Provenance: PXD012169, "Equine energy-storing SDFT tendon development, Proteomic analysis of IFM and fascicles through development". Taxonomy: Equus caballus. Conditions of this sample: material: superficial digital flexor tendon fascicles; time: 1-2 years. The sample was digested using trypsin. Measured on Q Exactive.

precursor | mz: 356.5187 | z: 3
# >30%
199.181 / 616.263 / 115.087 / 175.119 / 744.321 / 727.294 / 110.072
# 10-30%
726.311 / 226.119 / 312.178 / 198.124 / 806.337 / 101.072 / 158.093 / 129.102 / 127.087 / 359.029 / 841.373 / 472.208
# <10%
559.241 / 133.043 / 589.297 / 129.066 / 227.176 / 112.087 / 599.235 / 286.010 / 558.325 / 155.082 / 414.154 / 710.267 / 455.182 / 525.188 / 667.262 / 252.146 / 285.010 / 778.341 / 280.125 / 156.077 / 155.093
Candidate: IIPQGSC[+57.0215]HR [near certain]
Mods: carbamidomethylation on C7 | Precursor error: +0.1 ppm | From protein: Cartilage intermediate layer protein (CILP, F7C2J3) | Residues: 1038-1046 | Species: Equus caballus | Measured neutral mass: 1066.534 Da | Order not fixed by the main ion series: none
Peak labels: imm Q at 101.07, imm H at 110.07, imm R-17 at 112.09, imm C(cam) at 133.04, y1-17 at 158.09, y1 at 175.12, internal-PQ-28 at 198.12, a2 at 199.18, internal-PQ at 226.12, b2 at 227.18, y4^2 at 280.13, y2 at 312.18, y3-17 at 455.18, y3 at 472.21, y4 at 559.24, y5-17 at 599.24, y5 at 616.26, internal-PQGSC[+57.0215]H at 667.26, y6-18 at 726.31, y6-17 at 727.29, y6 at 744.32, y7 at 841.37